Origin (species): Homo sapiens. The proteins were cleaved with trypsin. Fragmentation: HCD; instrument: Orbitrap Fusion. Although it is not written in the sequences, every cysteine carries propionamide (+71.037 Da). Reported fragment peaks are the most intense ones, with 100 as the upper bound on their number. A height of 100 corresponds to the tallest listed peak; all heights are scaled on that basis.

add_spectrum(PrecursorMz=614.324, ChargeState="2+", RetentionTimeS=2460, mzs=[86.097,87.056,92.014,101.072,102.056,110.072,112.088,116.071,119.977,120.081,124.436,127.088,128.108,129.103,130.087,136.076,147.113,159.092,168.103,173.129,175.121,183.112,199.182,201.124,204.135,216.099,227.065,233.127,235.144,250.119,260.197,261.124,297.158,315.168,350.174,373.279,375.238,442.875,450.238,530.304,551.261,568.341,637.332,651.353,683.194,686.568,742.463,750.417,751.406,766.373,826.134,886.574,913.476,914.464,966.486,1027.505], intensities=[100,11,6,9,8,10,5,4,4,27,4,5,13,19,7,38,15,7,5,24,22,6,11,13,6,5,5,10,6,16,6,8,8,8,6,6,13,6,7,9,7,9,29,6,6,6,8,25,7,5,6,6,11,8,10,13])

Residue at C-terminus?
The residue is arginine (R).

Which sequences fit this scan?
VTNYIFDSLR
Chance of being right: 0.99

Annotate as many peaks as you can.
Imm-L/I (86.097); Imm-Y (136.076); y5+ (637.332); Imm-F (120.081); y6+ (750.417); a2+ (173.129); y1+ (175.121); y3+ (375.238); b2+ (201.124); Imm-N (87.056); y7+ (913.476); b3-H2O+ (297.158); b3+ (315.168); b2-H2O+ (183.112); internal TN (216.099); Imm-R-NH3 (112.088)

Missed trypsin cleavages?
No.

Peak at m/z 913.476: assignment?
The ion y7+ gives the peak at m/z 913.476; it corresponds to the last 7 residues (YIFDSLR), charge 1+.

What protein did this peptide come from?
TBC1 domain family member 15 (TBC1D15, Q8TC07), residues 253 to 262.